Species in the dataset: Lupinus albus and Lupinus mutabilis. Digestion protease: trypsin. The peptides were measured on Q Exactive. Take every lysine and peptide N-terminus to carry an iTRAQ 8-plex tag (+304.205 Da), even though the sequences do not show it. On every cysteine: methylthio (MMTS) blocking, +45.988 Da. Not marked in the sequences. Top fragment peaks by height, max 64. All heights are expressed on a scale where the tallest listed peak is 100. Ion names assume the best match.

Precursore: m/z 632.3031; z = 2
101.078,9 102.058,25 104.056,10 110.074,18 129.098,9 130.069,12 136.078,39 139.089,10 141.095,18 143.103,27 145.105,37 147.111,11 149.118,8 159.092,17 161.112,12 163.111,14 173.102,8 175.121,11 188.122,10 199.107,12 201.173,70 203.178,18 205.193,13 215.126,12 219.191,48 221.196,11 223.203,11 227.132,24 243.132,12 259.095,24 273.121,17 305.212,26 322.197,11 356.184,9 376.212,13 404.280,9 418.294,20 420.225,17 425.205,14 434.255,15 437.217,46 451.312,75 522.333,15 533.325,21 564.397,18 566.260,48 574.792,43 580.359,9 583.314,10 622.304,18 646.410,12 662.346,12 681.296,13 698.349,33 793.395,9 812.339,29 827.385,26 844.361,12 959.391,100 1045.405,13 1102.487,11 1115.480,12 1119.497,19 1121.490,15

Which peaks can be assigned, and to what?
437.217 is y3 +FRD; 566.260 is y4 +E; 681.296 is y5 +D; 812.339 is y6 +M; 583.314 is b2 +FM; 698.349 is b3 +D; 827.385 is b4 +E; 273.121 is y2-NH3; 305.212 is whole tag

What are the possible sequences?
  FMDEFRD (confidence 95%)

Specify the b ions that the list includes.
b2, b3 and b4.

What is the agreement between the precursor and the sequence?
The m/z should be 632.3027 in theory, so the error is +0.6 ppm.

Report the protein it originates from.
alanine transaminase (Lalb_Chr10g0101101, A0A6A5NWA2, Lupinus albus), residues 523 to 529 (other genes whose proteins hold it: 1).

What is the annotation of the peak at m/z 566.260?
At m/z 566.260 the ion is y4, which denotes the last 4 residues (EFRD), charge 1+.